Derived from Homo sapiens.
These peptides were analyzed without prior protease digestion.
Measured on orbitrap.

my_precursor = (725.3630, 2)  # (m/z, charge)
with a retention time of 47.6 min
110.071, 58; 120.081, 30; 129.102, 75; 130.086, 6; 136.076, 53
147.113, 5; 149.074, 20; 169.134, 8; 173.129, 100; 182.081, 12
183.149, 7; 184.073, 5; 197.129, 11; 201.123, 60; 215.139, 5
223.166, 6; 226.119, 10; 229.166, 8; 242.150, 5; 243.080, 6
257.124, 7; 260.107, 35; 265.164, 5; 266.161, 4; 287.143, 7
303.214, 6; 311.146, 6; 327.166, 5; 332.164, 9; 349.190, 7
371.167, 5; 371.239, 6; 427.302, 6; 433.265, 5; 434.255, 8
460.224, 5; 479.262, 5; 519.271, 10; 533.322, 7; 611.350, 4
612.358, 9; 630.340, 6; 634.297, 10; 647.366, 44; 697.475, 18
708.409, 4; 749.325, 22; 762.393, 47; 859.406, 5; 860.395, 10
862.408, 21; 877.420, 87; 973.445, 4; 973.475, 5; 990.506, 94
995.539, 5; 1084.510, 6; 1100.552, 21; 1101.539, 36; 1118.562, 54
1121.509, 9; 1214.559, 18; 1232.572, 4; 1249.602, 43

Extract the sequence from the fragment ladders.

For precursor m/z 725.3630 and charge 2+: neutral mass 1448.711 Da.

y ions, from the C-terminus, starting at water plus a proton (19.018):
y1 147.113: +128.095 = K
y2 303.214: +156.101 = R
y3 434.255: +131.041 = M
y4 533.322: +99.067 = V
y5 647.366: +114.044 = N
y6 762.393: +115.027 = D
y7 877.420: +115.027 = D
y8 990.506: +113.086 = L/I
y9 1118.562: +128.056 = Q
y10 1249.602: +131.040 = M
Interval from the last y ion to the full peptide (MH+): 200.12 = a gap (could be L/I + S, or T + V, in either order)

b series, reading in from the N-terminus, initial value a proton (1.007):
b2 201.123: +200.116 = a gap (could be L/I + S, or T + V, in either order)
b3 332.164: +131.041 = M
b4 460.224: +128.060 = Q

Together the steps give [200.116]MQLDDNVMRK, with each open stretch written as its mass. L = Leu or Ile.

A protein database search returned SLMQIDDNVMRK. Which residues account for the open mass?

- SL: calculated 200.116, observed 200.116
The peptide's calculated mass is 1448.712 Da.

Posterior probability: 99%
Matched peaks:
173.13: a2
990.51: y8
877.42: y7
129.10: y1-H2O
201.12: b2
1118.56: y9
762.39: y6
647.37: y5
1249.60: y10
1101.54: y9-NH3
260.11: int(MQ)
1100.55: y9-H2O
860.40: y7-NH3
332.16: b3
434.26: y3
533.32: y4
130.09: y1-NH3
303.21: y2
630.34: y5-NH3
242.15: int(QI)
147.11: y1
859.41: y7-H2O
973.48: y8-NH3
460.22: b4
1232.57: y10-NH3